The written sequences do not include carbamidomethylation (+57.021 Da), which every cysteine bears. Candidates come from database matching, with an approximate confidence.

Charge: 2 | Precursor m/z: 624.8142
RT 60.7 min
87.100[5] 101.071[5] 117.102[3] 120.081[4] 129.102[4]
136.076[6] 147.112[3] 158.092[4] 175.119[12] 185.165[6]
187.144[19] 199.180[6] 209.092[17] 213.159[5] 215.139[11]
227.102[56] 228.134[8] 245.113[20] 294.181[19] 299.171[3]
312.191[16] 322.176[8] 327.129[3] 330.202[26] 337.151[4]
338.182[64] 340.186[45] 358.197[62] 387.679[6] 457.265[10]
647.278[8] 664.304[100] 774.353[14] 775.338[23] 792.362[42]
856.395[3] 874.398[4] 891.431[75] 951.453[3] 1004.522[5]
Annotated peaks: 175.119 [y1 +R]; 338.182 [y2 +Y]; 664.304 [y5 +PND]; 792.362 [y6 +Q]; 891.431 [y7 +V]; 1004.522 [y8 +I]; 245.113 [b2 +[Acetyl]-TT]; 358.197 [b3 +I]; 457.265 [b4 +V]; 158.092 [y1-NH3]; 647.278 [y5-NH3]; 774.353 [y6-H2O]; 775.338 [y6-NH3]; 387.679 [y6-H2O++]; 874.398 [y7-NH3]; 227.102 [b2-H2O]; 340.186 [b3-H2O]; 330.202 [a3]; 185.165 [int IV-CO]; 187.144 [int TI-CO]; 213.159 [int IV]; 215.139 [int TI]; 228.134 [int VQ]; 327.129 [int PND]; 101.071 [Imm-Q]; 136.076 [Imm-Y]
Likeliest peptide: [Acetyl]-TTIVQPNDYR
Conf.: firm
Also possible: none found
Elemental formula: C54H85N15O19 | Mass error: -0.6 ppm | Share of listed intensity explained: 87% | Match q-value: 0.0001 | Protein: Ribosomal protein S18 (GL50803_0015551, A8BZ58) | Taxon: Giardia intestinalis | Neutral mass: 1247.614 Da | Order taken from the database: T1-T2, P6-D8

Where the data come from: Taxonomy: Giardia lamblia ATCC 50803. Sample conditions: material: trophozoite cells; medium: TYI-S-33; strain: WB-C6; genotype: parental, metronidazole sensitive. For digestion, trypsin was used. The mass spectrometer used was Q Exactive Plus, with HCD as the fragmentation method.